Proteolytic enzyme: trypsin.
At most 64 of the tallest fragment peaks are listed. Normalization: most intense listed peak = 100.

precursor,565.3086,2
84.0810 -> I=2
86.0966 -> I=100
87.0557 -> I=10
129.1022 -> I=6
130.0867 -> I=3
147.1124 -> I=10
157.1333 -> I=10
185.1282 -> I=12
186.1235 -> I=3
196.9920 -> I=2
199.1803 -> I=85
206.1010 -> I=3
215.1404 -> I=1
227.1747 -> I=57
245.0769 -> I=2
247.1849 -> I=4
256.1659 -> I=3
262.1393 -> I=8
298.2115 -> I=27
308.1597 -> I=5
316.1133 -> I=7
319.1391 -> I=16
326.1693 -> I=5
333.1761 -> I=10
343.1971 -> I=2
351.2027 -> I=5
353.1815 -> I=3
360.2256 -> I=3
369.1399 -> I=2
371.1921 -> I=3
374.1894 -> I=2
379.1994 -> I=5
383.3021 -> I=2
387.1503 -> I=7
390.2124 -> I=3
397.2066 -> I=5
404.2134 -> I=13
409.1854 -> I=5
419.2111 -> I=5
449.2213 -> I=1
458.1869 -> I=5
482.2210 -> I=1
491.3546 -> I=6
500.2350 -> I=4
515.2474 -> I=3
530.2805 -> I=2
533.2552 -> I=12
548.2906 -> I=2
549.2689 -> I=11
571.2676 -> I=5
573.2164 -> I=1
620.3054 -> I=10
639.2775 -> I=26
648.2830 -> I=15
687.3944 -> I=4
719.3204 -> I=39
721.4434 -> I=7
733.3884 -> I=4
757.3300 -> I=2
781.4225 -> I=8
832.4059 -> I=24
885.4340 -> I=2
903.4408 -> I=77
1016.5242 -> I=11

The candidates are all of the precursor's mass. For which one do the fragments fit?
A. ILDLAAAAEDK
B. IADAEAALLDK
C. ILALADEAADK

ILALADEAADK (C). In terms of matched b and y ions, the counts are 6 for A, 7 for B and 12 for C.

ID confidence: very high, 99%
Fragment matches:
- 86.0966: imm(L/I)
- 199.1803: a2
- 903.4408: y9
- 227.1747: b2
- 719.3204: y7
- 298.2115: b3
- 832.4059: y8
- 648.2830: y6
- 404.2134: y4
- 185.1282: int(LA)
- 533.2552: y5
- 1016.5242: y10
- 157.1333: int(LA-CO)
- 333.1761: y3
- 147.1124: y1
- 262.1393: y2
- 316.1133: int(ADE)
- 387.1503: int(ADEA)
- 129.1022: y1-H2O
- 515.2474: y5-H2O
- 371.1921: int(ALAD)
- 130.0867: y1-NH3
- 256.1659: int(ALA)
- 84.0810: imm(K-NH3)
- 245.0769: int(DE)
- 885.4340: y9-H2O